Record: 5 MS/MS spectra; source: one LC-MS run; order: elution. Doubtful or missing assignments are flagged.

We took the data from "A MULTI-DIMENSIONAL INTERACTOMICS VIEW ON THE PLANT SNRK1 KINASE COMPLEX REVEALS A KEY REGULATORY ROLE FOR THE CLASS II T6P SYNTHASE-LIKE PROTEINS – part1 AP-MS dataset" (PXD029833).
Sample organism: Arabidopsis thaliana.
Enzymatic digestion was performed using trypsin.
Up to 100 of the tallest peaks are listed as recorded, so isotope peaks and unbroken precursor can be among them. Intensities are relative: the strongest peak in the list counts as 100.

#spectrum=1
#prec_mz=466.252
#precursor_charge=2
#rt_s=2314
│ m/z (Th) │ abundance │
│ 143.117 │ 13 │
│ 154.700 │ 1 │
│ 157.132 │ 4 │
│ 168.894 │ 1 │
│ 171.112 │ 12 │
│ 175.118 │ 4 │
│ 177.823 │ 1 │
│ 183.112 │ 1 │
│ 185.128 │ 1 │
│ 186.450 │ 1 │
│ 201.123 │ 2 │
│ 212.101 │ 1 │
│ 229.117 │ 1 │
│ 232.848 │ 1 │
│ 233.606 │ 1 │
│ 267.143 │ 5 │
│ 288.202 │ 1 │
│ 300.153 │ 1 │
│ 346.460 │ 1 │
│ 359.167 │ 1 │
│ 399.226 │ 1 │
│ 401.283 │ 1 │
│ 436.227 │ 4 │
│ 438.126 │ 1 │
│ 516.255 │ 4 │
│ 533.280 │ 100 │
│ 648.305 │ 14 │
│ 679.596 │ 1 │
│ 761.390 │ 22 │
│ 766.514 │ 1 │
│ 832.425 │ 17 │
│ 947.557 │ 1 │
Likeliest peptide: VALDPNFR (99%)
Peak assignments: 533.280 is y4, 761.390 is y6, 832.425 is y7, 648.305 is y5, 143.117 is a2, 171.112 is b2, 267.143 is y4++, 516.255 is y4-NH3, 175.118 is y1, 436.227 is y3, 157.132 is int. AL-CO, 201.123 is int. LD-CO, 212.101 is int. PN, 300.153 is int. ALD, 229.117 is int. LD, 185.128 is int. AL, 359.167 is int. PNF, 399.226 is b4

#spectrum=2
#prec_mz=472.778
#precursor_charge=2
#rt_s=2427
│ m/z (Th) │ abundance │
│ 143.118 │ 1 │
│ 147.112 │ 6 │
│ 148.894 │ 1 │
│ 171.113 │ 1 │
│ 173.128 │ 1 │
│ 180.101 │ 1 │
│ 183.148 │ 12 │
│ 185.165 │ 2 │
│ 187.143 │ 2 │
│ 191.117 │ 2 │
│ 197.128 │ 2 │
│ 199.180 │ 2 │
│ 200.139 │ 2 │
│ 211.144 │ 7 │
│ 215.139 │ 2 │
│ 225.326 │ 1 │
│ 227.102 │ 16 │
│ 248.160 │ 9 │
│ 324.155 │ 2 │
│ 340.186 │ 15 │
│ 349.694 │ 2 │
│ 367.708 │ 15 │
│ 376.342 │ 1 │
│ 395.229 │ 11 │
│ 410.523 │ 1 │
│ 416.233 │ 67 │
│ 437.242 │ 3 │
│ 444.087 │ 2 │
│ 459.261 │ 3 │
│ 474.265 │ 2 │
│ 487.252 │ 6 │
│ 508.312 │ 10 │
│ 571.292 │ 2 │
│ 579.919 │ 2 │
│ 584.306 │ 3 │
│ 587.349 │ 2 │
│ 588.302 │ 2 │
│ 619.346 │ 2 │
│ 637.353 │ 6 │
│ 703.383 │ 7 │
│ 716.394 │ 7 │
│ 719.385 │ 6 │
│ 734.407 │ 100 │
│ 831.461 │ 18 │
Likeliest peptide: IPPELFTK (99%)
Peak assignments: 734.407 is y6, 416.233 is y7++, 831.461 is y7, 227.102 is int. PE, 367.708 is y6++, 340.186 is int. PEL, 183.148 is a2, 395.229 is y3, 508.312 is y4, 248.160 is y2, 211.144 is b2, 716.394 is y6-H2O, 487.252 is int. PELF, 637.353 is y5, 147.112 is y1, 584.306 is int. PPELF, 437.242 is b4, 619.346 is y5-H2O, 588.302 is int. PELFT, 324.155 is int. PPE

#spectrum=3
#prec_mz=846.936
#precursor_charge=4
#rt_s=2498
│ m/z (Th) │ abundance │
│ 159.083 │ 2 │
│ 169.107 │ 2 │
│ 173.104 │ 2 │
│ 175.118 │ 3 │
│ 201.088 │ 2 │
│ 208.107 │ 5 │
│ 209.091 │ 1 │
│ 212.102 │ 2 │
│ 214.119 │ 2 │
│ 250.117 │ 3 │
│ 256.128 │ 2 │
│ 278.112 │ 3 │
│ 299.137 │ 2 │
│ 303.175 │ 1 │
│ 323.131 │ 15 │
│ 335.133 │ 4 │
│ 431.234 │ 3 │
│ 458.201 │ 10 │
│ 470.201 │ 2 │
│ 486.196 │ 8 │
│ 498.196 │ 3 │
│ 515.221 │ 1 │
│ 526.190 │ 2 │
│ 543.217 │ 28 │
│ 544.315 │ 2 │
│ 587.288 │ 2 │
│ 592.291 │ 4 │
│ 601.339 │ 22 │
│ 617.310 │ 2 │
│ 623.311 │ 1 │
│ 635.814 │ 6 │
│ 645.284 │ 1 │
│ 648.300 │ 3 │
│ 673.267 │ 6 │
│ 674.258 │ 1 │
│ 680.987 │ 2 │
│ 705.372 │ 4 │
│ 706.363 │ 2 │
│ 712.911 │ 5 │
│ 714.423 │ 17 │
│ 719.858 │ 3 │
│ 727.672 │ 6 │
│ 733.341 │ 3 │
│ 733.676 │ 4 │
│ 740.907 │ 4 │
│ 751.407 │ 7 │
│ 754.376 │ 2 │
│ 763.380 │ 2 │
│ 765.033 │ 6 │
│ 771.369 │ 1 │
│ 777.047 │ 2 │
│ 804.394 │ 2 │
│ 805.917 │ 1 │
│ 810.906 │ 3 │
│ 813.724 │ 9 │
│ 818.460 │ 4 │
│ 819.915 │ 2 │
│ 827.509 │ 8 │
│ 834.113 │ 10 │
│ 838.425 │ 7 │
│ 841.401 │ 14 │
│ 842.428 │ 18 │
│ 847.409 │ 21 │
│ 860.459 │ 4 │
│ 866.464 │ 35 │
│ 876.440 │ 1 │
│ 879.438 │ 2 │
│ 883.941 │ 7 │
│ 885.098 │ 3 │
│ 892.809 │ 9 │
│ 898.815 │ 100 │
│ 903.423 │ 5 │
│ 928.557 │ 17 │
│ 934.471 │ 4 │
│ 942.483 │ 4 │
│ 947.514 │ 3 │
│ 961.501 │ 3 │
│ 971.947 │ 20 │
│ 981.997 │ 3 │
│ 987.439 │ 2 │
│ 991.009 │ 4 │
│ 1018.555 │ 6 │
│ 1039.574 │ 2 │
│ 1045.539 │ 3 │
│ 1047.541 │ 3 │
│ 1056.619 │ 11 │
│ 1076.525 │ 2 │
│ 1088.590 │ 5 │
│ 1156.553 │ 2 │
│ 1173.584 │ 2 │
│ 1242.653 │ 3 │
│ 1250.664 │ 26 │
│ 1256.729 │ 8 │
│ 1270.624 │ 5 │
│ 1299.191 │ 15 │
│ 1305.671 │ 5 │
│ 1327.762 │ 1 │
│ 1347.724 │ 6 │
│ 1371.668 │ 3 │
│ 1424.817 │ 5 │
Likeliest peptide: QPNYGMPPPGSQVNR(+14.02)GEHPASLQTLLGIQQR (60%); QPNYGMPPPGSQVNRGE(+14.02)HPASLQTLLGIQQR (20%)
Peak assignments (top candidate): 898.815 is y25+++, 866.464 is y24+++, 543.217 is b5-NH3, 1250.664 is y23++, 601.339 is y5, 971.947 is b18-H2O++, 842.428 is parent-H2O++++, 928.557 is y8, 714.423 is y6, 323.131 is b3-NH3, 1299.191 is y24++, 1056.619 is y9, 834.113 is y23+++, 486.196 is b4-NH3, 1256.729 is y11, 827.509 is y7, 1347.724 is y25++, 673.267 is b6-H2O, 903.423 is b17-H2O++, 1424.817 is y13, 712.911 is y13++, 208.107 is b2-H2O, 335.133 is int. NYG, 431.234 is y3, 961.501 is y27+++, 175.118 is y1, 250.117 is int. NY-CO, 278.112 is int. NY, 777.047 is b22+++, 256.128 is int. PAS, 214.119 is int. VN, 544.315 is y4, 1039.574 is y9-NH3, 212.102 is int. PN, 209.091 is b2-NH3, 303.175 is y2, 1327.762 is y12, 674.258 is b6-NH3

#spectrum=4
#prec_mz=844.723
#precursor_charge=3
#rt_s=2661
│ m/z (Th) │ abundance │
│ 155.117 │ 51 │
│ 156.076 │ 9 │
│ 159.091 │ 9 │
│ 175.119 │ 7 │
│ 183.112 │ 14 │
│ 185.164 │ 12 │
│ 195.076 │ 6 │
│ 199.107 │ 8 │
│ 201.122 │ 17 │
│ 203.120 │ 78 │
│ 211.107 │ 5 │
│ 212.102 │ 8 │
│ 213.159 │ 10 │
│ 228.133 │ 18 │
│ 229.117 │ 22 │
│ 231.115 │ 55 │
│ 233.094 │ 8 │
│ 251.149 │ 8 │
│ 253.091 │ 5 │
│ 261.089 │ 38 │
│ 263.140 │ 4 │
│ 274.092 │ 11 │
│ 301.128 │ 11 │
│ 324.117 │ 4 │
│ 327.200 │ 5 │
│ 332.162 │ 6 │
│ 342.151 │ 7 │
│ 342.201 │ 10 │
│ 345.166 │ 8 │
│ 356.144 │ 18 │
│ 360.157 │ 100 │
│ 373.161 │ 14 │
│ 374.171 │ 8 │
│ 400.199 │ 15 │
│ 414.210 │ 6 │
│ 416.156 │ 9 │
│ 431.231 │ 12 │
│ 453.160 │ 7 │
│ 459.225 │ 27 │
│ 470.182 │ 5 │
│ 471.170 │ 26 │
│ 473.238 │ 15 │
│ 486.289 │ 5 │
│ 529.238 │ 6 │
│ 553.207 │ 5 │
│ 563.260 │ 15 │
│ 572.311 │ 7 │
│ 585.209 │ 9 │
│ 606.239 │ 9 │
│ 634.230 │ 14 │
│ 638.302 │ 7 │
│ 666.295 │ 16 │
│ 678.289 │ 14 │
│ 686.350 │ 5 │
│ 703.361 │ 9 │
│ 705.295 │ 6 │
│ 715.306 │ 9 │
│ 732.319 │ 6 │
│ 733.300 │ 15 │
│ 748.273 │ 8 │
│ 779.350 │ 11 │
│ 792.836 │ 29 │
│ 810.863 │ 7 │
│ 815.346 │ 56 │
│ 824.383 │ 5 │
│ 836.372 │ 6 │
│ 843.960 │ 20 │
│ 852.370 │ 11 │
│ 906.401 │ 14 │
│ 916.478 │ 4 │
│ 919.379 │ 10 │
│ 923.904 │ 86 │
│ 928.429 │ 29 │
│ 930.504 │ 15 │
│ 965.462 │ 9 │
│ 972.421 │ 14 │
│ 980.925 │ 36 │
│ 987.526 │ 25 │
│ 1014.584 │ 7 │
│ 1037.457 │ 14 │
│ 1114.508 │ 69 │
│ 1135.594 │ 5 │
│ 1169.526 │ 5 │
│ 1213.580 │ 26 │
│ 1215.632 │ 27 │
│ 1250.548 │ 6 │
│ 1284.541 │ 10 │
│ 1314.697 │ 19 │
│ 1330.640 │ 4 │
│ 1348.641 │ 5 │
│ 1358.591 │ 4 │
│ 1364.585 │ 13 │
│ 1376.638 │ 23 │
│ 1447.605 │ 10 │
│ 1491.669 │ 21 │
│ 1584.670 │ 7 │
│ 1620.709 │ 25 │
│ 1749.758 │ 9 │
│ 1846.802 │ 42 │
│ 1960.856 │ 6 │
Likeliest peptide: VMEVINPEEDYVWIHDYHLM (99%)
Peak assignments: 360.157 is b3, 923.904 is y14++, 203.120 is a2, 1114.508 is y8, 815.346 is y6, 231.115 is b2, 1846.802 is y14, 261.089 is int. ME, 980.925 is y15++, 928.429 is y7, 459.225 is b4, 1213.580 is y9, 471.170 is int. PEED, 1620.709 is y12, 1376.638 is y10, 229.117 is int. EV, 1491.669 is y11, 228.133 is int. IN, 356.144 is int. PEE, 201.122 is int. EV-CO, 473.238 is int. MEVI, 563.260 is y4, 733.300 is int. PEEDYV, 400.199 is y3, 678.289 is y5, 634.230 is int. PEEDY, 972.421 is y15-NH3++, 431.231 is a4, 185.164 is int. VI-CO, 301.128 is int. YH, 213.159 is int. VI, 342.201 is int. EVI, 416.156 is int. HDY, 1749.758 is y13, 159.091 is imm. W, 212.102 is int. NP, 251.149 is int. IH, 233.094 is int. ME-CO, 810.863 is y12++, 572.311 is b5, 414.210 is int. YHL, 1960.856 is y15, 529.238 is int. IHDY, 332.162 is a3, 327.200 is int. VIN, 470.182 is int. NPEE, 211.107 is int. EV-H2O, 686.350 is b6, 253.091 is int. HD, 263.140 is y2

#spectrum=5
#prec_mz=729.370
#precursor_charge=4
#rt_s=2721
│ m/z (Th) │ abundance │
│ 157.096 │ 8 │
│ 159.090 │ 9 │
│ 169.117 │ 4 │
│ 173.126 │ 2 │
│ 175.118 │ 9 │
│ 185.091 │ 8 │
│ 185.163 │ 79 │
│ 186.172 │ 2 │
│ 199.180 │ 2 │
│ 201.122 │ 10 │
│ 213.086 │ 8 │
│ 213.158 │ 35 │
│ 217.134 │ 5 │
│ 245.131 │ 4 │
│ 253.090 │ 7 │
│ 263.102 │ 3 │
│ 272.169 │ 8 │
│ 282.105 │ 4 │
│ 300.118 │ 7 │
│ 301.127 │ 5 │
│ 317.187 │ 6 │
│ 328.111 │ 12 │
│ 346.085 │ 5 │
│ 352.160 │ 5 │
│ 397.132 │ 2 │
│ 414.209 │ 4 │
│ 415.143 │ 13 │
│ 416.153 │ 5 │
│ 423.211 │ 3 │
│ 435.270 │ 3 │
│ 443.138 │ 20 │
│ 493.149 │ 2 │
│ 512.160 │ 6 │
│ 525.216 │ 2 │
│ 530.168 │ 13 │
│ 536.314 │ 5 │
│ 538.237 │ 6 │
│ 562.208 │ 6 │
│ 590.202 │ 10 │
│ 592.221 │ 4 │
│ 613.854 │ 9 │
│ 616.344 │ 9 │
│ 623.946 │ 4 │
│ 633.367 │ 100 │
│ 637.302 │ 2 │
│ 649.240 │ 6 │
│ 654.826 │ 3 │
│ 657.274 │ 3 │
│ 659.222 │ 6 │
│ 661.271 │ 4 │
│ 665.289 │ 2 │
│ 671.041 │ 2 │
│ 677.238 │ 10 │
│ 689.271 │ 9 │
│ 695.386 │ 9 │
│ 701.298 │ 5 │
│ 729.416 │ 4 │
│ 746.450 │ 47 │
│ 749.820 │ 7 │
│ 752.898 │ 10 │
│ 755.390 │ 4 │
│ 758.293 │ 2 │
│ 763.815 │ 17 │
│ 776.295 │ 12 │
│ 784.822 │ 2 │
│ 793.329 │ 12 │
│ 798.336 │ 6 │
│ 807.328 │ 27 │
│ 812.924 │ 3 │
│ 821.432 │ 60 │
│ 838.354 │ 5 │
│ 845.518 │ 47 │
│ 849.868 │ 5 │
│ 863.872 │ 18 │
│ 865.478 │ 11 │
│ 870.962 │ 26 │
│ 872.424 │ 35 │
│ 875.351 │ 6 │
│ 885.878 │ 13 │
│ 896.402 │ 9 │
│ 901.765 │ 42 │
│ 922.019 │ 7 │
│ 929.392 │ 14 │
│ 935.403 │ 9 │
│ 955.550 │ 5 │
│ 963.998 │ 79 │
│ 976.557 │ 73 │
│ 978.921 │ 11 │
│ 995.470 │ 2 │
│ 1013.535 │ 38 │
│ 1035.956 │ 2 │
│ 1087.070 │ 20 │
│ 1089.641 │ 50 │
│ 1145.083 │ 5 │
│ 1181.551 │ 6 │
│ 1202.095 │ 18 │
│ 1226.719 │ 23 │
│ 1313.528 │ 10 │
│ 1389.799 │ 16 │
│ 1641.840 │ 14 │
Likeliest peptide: VISPDDDFVWVHDYHLMVLPTFLR (99%)
Peak assignments: 633.367 is y5, 185.163 is a2, 963.998 is y15++, 976.557 is y8, 821.432 is y13++, 1089.641 is y9, 845.518 is y7, 746.450 is y6, 1013.535 is y16++, 213.158 is b2, 872.424 is y21+++, 870.962 is y14++, 443.138 is int. PDDD, 1087.070 is y17++, 1202.095 is y19++, 1641.840 is y13, 415.143 is int. SPDD, 328.111 is int. PDD, 201.122 is int. IS, 590.202 is int. PDDDF, 752.898 is y12++, 613.854 is y10++, 689.271 is int. PDDDFV, 616.344 is y5-NH3, 159.090 is imm. W, 695.386 is y11++, 175.118 is y1, 213.086 is int. PD, 185.091 is int. SP, 157.096 is int. SP-CO, 300.118 is int. SPD, 253.090 is int. HD, 317.187 is y5++, 538.237 is int. WVHD, 301.127 is int. YH, 346.085 is int. DDD, 536.314 is y4, 352.160 is int. VHD, 416.153 is int. HDY, 217.134 is int. LM-CO, 282.105 is int. SPD-H2O, 414.209 is int. YHL, 245.131 is int. LM, 263.102 is int. DF, 423.211 is int. WVH, 435.270 is y3, 173.126 is int. IS-CO, 493.149 is int. DDDF